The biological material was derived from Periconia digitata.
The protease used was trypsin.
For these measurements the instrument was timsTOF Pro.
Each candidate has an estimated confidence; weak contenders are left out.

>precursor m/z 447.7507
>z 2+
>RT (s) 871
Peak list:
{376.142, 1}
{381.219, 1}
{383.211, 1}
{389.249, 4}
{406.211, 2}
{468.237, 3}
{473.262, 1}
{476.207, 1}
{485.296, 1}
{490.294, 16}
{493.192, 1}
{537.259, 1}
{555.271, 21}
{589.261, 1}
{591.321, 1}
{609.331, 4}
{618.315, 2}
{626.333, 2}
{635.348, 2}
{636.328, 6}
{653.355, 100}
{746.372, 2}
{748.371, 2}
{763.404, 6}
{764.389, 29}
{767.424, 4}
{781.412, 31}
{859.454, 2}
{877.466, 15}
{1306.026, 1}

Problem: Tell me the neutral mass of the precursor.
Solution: With 1.00728 as the proton mass, (m/z − 1.00728) × 2 = 893.487 Da.

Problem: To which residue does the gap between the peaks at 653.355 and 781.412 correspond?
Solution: The residue matching the gap of 128.057 is glutamine (Q), residue mass 128.059.

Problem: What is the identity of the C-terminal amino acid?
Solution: Residue: arginine (R).

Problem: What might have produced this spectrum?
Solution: LQYTTIR
Assignment confidence: 99%

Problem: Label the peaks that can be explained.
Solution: y3 at 389.249, y4 at 490.294, y5 at 653.355, y6 at 781.412, y5-H2O at 635.348, y5-NH3 at 636.328, y6-H2O at 763.404, y6-NH3 at 764.389

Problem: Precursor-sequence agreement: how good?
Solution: Compared with the calculated m/z (447.7558), the error amounts to -11.4 ppm.

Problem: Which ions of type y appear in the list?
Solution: y3, y4, y5 and y6.

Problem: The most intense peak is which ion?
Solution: m/z 653.355 is y5: the last 5 residues (YTTIR), charge 1+.